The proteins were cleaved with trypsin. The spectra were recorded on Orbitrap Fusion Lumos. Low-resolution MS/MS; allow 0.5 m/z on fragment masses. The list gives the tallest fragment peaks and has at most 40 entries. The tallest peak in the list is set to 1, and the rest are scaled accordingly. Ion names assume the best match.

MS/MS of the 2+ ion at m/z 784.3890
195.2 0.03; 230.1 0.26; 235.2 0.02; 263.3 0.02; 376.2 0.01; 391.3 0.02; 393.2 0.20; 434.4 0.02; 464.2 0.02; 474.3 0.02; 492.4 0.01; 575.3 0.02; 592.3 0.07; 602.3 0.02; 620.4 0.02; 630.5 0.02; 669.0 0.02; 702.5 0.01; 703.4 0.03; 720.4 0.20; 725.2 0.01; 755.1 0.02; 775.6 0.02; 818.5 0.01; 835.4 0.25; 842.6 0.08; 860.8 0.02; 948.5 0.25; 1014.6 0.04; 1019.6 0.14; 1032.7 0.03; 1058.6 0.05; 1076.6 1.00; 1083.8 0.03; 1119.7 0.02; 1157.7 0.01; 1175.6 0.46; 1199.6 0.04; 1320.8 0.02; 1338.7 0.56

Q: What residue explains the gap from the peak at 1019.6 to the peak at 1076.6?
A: The gap amounts to 57.0; the matching residue is glycine (G) at residue mass 57.0.

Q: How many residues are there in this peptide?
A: It has 15 residues.

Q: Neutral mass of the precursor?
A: From (m/z − 1.00728) × 2 we get 1566.763 Da.

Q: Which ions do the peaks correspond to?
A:
mz,ion
434.4,y4
720.4,y7
835.4,y8
948.5,y9
1019.6,y10
1076.6,y11
1175.6,y12
1338.7,y13
230.1,b2
393.2,b3
620.4,b6
703.4,y7-NH3
1058.6,y11-H2O
1157.7,y12-H2O
376.2,b3-NH3
602.3,b6-H2O
464.2,a4

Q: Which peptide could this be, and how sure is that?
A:
1. TQYVGAIDQGTTGTR (very strong)

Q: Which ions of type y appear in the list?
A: y4, y7, y8, y9, y10, y11, y12 and y13.